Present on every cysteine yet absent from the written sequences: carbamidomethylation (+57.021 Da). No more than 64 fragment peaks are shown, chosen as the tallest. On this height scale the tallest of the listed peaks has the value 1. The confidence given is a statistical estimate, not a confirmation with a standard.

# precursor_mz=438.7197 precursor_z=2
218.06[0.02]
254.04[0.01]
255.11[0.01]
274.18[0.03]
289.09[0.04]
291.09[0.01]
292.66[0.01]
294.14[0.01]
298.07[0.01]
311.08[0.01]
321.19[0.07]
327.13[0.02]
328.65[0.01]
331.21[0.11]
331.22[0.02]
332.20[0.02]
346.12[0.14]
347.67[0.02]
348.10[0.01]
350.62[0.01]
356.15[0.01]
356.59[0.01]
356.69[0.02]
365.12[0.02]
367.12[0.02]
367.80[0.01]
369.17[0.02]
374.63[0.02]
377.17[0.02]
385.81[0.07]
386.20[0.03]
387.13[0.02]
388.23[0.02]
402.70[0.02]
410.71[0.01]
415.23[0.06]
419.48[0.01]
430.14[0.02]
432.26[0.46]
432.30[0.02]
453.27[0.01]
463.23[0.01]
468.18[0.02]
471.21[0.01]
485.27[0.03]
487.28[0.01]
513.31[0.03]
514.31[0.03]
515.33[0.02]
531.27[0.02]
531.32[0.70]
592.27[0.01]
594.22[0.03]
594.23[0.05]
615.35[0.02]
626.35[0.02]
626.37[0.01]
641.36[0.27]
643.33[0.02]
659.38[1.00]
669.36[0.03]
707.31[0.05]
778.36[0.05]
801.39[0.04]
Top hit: GCQVTGVR
Probability: 98%
PTMs: only the fixed ones; Formula: C34H61N13O12S; Theoretical neutral mass: 875.4283 Da; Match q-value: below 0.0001; Peptide ends: one end was not made by the enzyme; Residues the ladder does not order: G1-C2, V7-R8
Peaks accounted for: 218.06 b2, 274.18 y2, 321.19 y6-H2O++, 331.21 y3, 346.12 b3, 386.20 internal-QVTG, 415.23 y4-NH3, 432.26 y4, 513.31 y5-H2O, 514.31 y5-NH3, 531.32 y5, 659.38 y6, 801.39 y7-H2O

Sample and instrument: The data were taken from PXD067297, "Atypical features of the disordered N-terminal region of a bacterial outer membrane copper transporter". The origin of the sample is Caulobacter vibrioides NA1000. The sample: strain: NA1000; medium: PYE. Cleavage enzyme: trypsin. Acquisition instrument: timsTOF Pro.